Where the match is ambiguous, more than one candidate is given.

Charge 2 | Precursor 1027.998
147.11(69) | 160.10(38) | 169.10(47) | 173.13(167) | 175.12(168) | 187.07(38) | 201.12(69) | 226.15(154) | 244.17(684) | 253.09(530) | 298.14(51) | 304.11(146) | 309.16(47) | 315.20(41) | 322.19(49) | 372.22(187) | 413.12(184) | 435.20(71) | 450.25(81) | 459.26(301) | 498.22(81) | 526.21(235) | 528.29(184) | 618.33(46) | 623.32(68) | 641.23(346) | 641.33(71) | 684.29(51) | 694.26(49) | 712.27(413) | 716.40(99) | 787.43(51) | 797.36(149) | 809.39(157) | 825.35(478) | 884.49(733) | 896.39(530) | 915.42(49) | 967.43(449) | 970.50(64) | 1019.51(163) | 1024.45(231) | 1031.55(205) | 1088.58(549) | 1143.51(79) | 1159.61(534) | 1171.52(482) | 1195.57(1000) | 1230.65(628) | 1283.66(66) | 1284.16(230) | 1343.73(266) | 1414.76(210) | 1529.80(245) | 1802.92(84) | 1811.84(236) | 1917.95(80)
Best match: HDC[+57.0215]IDALAAGFPAGTVSGAPK
ID confidence: confident, 99%
Modifications: carbamidomethylation on C3; Elemental formula: C89H139N25O29S; Theoretical neutral mass: 2053.9891 Da; Matched intensity: 77%; Source protein: Anthranilate synthase component 1 (trpE, A0A3G8M4E3); Residues: 396-416; Neutral mass: 2053.981 Da; Order not shown by the fragments: A13-V16
Peak identities: 147.11 = y(1), 169.10 = internal PA, 173.13 = internal TV-CO, 187.07 = internal DA, 201.12 = internal TV, 226.15 = y(2)-H2O, 244.17 = y(2), 253.09 = b(2), 315.20 = y(3), 372.22 = y(4), 413.12 = b(3), 459.26 = y(5), 498.22 = a(4), 526.21 = b(4), 641.23 = b(5), 694.26 = b(6)-H2O, 712.27 = b(6), 787.43 = y(9), 797.36 = a(7), 825.35 = b(7), 884.49 = y(10), 896.39 = b(8), 967.43 = b(9), 1024.45 = b(10), 1031.55 = y(11), 1088.58 = y(12), 1159.61 = y(13), 1171.52 = b(11), 1230.65 = y(14), 1343.73 = y(15), 1414.76 = y(16), 1529.80 = y(17), 1802.92 = y(19), 1811.84 = b(19), 1917.95 = y(20)

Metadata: The sample was prepared from Methylocystis hydrogenophila. The sample: strain: SC2; material: cells. The peptides result from digestion with trypsin. MS instrument: Q Exactive.